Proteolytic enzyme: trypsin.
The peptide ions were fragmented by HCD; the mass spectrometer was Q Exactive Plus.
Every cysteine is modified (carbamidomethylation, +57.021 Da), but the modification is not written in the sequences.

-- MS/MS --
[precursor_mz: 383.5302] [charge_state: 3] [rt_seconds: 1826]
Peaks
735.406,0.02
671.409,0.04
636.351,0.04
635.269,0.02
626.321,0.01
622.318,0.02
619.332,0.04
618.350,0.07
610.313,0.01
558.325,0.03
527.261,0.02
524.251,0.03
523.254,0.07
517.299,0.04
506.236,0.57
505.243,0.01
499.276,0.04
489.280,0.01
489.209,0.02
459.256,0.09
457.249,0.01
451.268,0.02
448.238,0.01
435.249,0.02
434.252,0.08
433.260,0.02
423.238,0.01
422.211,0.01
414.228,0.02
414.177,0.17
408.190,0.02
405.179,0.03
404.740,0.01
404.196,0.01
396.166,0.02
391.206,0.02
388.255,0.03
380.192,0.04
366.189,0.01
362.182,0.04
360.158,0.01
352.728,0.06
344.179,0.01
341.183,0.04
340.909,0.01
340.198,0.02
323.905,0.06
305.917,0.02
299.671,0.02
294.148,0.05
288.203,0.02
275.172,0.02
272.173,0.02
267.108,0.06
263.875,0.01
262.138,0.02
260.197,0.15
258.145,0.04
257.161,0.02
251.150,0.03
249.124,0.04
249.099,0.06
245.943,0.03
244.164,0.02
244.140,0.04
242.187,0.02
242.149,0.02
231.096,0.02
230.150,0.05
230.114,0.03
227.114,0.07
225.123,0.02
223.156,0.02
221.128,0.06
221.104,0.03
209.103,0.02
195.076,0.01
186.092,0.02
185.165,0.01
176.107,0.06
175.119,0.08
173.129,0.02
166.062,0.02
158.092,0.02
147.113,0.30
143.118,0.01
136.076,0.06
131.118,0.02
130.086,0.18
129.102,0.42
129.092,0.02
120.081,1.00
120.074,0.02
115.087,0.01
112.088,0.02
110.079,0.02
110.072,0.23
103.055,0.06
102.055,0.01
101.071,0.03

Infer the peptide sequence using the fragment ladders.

Precursor record: m/z 383.5302 | charge 3+ | neutral mass 1147.569 Da.

y-ion series, C-terminus onward, starting at 19.018 (water plus a proton):
y1 147.113: +128.095 = K
y2 294.148: +147.035 = M(+15.99)
y3 422.211: +128.063 = Q
y4 523.254: +101.043 = T
y5 622.318: +99.064 = V
y6 735.406: +113.088 = L/I
Subtracting the last y ion from MH+: 413.17 = residues left unassigned

b series, N-terminal residue first, counted from a proton (1.007):
b 414.177: +413.170 = residues left unassigned
b 527.261: +113.084 = L/I

Partial sequence: {413.170}LVTQM[Oxidation]K. Any L could be I.

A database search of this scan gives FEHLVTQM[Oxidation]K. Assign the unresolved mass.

FEH weighs 413.170, for the gap of 413.170.
Whole peptide: calculated 1147.570 Da, measured 1147.569.

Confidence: secure, 99%
What each peak is: 147.113 is y1; 294.148 is y2; 422.211 is y3; 523.254 is y4; 622.318 is y5; 735.406 is y6; 414.177 is b3; 527.261 is b4; 129.102 is y1-H2O; 130.086 is y1-NH3; 230.150 is y2-CH4SO; 404.196 is y3-H2O; 405.179 is y3-NH3; 459.256 is y4-CH4SO; 505.243 is y4-H2O; 558.325 is y5-CH4SO; 671.409 is y6-CH4SO; 396.166 is b3-H2O; 249.124 is a2; 223.156 is int(HL-CO); 230.114 is int(TQ); 249.099 is int(EH-H2O); 251.150 is int(HL); 267.108 is int(EH); 362.182 is int(EHL-H2O); 380.192 is int(EHL); 451.268 is int(HLVT); 101.071 is Q immonium; 102.055 is E immonium; 110.072 is H immonium; 120.081 is F immonium